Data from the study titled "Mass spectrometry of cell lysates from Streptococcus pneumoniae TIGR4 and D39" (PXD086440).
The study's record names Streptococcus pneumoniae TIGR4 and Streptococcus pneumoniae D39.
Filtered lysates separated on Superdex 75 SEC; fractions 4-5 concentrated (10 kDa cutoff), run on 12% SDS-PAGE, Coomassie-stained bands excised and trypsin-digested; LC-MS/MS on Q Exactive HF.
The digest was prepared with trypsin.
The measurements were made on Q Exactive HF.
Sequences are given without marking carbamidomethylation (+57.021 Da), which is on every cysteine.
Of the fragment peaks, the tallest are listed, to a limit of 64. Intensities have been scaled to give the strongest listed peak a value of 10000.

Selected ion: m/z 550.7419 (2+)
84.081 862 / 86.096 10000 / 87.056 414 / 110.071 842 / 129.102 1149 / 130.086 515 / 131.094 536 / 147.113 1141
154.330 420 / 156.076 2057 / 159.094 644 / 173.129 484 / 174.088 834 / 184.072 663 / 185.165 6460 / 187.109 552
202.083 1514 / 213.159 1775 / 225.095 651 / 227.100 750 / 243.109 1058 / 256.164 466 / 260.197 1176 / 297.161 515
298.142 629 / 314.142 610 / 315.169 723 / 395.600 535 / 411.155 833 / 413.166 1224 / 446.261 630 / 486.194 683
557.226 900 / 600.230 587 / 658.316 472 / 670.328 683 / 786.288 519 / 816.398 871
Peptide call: NSIWNGDASH
Reliability: high, 99%
Modified residues: none
Molecular formula: C46H65N15O17
Monoisotopic mass: 1099.4683 Da
Error: +0.9 ppm
Explained intensity: 51%
Bonds covered: 7 of 9
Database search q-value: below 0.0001
Protein: GMP reductase (guaC, Q04K71)
Protein positions: 319-328
Taxon: Streptococcus pneumoniae
Stretches of unproven order: N1-S2, G6-D7
Fragment assignments: {"y1": 156.076, "y2": 243.109, "y3": 314.142, "y5": 486.194, "y6": 600.230, "b2": 202.083, "b3": 315.169, "y2-H2O": 225.095, "y4-H2O": 411.155, "b2-H2O": 184.072, "b3-H2O": 297.161, "b3-NH3": 298.142, "a1": 87.056, "a2": 174.088, "Imm-L/I": 86.096, "Imm-H": 110.071, "Imm-W": 159.094}